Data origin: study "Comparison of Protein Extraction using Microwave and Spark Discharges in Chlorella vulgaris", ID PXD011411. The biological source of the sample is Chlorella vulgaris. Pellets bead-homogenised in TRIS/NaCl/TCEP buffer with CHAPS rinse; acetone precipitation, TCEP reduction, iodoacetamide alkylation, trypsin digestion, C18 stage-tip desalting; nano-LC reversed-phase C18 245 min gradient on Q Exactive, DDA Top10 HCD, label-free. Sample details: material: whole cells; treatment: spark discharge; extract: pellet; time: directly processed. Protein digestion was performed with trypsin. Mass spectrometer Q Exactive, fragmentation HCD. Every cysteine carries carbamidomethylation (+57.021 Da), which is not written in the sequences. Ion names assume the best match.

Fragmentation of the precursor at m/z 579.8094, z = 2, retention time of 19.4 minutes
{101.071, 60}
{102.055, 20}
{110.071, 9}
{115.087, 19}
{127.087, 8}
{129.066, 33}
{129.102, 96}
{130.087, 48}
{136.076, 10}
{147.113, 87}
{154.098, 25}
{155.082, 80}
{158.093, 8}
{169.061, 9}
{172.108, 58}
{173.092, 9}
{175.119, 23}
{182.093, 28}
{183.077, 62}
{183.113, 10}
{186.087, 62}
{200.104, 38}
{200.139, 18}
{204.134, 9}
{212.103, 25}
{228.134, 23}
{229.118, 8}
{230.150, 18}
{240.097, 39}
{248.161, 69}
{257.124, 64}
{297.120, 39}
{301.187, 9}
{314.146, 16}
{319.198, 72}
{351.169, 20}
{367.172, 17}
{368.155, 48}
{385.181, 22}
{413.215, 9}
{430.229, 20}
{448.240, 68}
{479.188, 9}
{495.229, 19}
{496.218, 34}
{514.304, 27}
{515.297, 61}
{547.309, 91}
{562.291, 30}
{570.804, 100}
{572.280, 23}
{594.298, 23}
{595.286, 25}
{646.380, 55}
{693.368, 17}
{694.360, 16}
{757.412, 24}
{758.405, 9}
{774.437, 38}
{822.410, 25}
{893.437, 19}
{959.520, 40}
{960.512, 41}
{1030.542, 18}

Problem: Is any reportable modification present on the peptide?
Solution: No reportable modification.

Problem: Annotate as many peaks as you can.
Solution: 147.113 [y1] | 248.161 [y2] | 319.198 [y3] | 448.240 [y4] | 547.309 [y5] | 646.380 [y6] | 774.437 [y7] | 959.520 [y9] | 200.104 [b2] | 257.124 [b3] | 385.181 [b4] | 129.102 [y1-H2O] | 130.087 [y1-NH3] | 230.150 [y2-H2O] | 301.187 [y3-H2O] | 430.229 [y4-H2O] | 757.412 [y7-NH3] | 182.093 [b2-H2O] | 183.077 [b2-NH3] | 240.097 [b3-NH3] | 367.172 [b4-H2O] | 368.155 [b4-NH3] | 495.229 [b5-H2O] | 496.218 [b5-NH3] | 594.298 [b6-H2O] | 595.286 [b6-NH3] | 693.368 [b7-H2O] | 822.410 [b8-H2O] | 101.071 [a1] | 172.108 [a2] | 570.804 [p-H2O²⁺] | 129.066 [internal-AG] | 155.082 [internal-AT-H2O] | 158.093 [internal-GQ-CO] | 173.092 [internal-AT] | 186.087 [internal-GQ] | 200.139 [internal-QV-CO] | 228.134 [internal-QV] | 229.118 [internal-VE] | 314.146 [internal-GQQ] | 413.215 [internal-GQQV] | 102.055 [immonium E]

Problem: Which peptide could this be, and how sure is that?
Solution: QAGQQVVEATK
Assignment confidence: 99%
Not ruled out: none

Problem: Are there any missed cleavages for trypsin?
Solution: Zero missed sites.

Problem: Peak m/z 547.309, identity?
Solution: Assignment for m/z 547.309: y5, i.e. the last 5 residues (VEATK), charge 1+.

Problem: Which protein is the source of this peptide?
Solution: Uncharacterized protein (D9Q98_008971, A0A9D4TGY1), residues 428 to 438.